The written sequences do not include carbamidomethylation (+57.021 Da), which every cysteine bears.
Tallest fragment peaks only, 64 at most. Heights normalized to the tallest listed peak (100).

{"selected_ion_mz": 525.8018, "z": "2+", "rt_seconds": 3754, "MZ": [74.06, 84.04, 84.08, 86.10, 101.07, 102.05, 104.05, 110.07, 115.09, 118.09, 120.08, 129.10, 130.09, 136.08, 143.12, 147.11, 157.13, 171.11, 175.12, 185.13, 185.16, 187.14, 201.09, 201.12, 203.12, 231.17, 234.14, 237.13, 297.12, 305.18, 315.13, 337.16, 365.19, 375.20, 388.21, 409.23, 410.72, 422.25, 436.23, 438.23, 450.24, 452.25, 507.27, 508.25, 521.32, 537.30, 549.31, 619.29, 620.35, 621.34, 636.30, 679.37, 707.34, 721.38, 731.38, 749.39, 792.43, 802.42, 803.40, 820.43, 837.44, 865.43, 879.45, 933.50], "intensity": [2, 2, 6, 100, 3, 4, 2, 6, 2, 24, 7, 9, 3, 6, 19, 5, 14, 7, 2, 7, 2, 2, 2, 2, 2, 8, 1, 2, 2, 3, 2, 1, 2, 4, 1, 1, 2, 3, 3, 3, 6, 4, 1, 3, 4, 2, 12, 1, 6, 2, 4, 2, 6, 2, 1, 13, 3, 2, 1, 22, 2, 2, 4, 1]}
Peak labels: 118.09: y1 +V, 231.17: y2 +L, 185.13: b2 +LA, 450.24: b4 +QH, 549.31: b5 +V, 620.35: b6 +A, 749.39: b7 +E, 375.20: b7++, 820.43: b8 +A, 410.72: b8++, 731.38: b7-H2O, 802.42: b8-H2O, 803.40: b8-NH3, 157.13: a2, 422.25: a4, 792.43: a8, 143.12: int(VA-CO), 171.11: int(VA), 201.09: int(AE), 237.13: int(HV), 337.16: int(AQH), 365.19: int(QHV), 436.23: int(AQHV), 84.04: imm. E-H2O, 86.10: imm. L/I, 101.07: imm. Q, 102.05: imm. E, 110.07: imm. H
Candidates, best first:
1. LAQHVAEALV: very high
Molecular formula: C47H79N13O14
Calculated monoisotopic mass: 1049.5869 Da
Bonds covered: 7 of 9
Precursor neutral mass: 1049.589 Da

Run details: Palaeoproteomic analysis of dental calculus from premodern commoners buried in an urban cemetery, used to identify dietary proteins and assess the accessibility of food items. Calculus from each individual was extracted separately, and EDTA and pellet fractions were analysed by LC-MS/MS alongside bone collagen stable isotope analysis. Calculus (<10 mg) decalcified with EDTA (Tryps-IN protocol); EDTA supernatant and washed pellet fractions digested with trypsin and Lys-C, C18 StageTip cleanup; LC-MS/MS on Orbitrap Q Exactive Plus. Proteolysis was carried out with trypsin. Peptides were fragmented with HCD and the spectra were recorded on Q Exactive Plus.